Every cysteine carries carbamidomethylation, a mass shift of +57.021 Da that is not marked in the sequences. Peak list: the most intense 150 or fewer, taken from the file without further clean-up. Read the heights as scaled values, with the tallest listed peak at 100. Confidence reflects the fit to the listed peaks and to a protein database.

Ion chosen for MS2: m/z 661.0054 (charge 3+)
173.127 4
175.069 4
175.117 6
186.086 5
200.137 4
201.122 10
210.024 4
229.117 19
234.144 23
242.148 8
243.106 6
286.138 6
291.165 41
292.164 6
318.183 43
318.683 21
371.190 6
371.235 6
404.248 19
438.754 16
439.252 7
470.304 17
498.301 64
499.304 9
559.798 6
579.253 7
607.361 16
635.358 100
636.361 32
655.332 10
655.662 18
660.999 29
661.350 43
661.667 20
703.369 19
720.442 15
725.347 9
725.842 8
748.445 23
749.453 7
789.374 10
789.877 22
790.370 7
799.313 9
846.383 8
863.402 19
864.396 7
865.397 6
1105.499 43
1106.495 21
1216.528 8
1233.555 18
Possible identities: {"REILHVQGGQCGNQIGSK": "uncertain", "REIVHVQAGQCGNQIGSK": "uncertain"}
Different peptides fit this precursor.
Assigned peaks under the best match:
m/z 186.09: internal QG
m/z 234.14: y2
m/z 242.15: internal QI
m/z 243.11: internal NQ
m/z 291.17: y3
m/z 371.24: a3
m/z 404.25: y4
m/z 438.75: b7(2+)
m/z 439.25: b7(2+) iso1
m/z 559.80: b10(2+)
m/z 655.33: p-NH3(3+)
m/z 655.66: p-NH3(3+) iso1
m/z 661.00: p(3+)
m/z 703.37: y7
m/z 720.44: a6
m/z 725.35: b13(2+)
m/z 725.84: b13(2+) iso1
m/z 748.45: b6
m/z 749.45: b6 iso1
m/z 789.37: b14(2+)
m/z 863.40: y8
m/z 1105.50: y11
m/z 1106.50: y11 iso1
m/z 1216.53: y12-NH3
m/z 1233.56: y12

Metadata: enzyme=trypsin. MS instrument: Q Exactive.